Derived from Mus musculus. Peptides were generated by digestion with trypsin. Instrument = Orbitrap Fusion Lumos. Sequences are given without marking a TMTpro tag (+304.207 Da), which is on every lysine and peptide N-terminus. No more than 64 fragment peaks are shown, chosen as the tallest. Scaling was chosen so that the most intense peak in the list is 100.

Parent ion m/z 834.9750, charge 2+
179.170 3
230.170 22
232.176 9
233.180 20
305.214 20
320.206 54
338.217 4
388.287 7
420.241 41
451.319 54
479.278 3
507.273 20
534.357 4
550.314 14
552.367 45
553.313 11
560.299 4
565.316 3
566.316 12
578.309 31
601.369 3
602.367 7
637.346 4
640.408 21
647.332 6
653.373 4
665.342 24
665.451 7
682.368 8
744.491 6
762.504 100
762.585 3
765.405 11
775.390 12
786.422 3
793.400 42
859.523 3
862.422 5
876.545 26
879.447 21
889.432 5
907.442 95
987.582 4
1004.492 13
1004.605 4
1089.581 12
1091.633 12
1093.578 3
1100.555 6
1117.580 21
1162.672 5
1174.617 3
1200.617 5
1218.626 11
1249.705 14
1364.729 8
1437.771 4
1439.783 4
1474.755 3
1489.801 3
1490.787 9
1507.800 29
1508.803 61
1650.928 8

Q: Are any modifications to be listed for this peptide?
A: No.

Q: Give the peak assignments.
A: {"whole tag": 305.214, "b(1)": 420.241, "y(1)": 451.319, "a(2)": 479.278, "b(2)": 507.273, "y(2)-H2O": 534.357, "a(3)": 550.314, "y(2)": 552.367, "b(3)-H2O": 560.299, "b(3)": 578.309, "a(4)": 637.346, "b(4)-H2O": 647.332, "b(4)": 665.342, "y(3)": 665.451, "y(4)-H2O": 744.491, "y(4)": 762.504, "a(5)": 765.405, "b(5)-H2O": 775.390, "b(5)": 793.400, "y(5)-NH3": 859.523, "y(5)": 876.545, "a(6)": 879.447, "b(6)-H2O": 889.432, "b(6)": 907.442, "y(6)-NH3": 987.582, "b(7)": 1004.492, "y(6)": 1004.605, "a(8)": 1089.581, "y(7)": 1091.633, "b(8)-NH3": 1100.555, "b(8)": 1117.580, "y(8)": 1162.672, "b(9)-H2O": 1200.617, "b(9)": 1218.626, "y(9)": 1249.705}

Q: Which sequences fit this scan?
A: DSASQNPLTK (confidence 99%)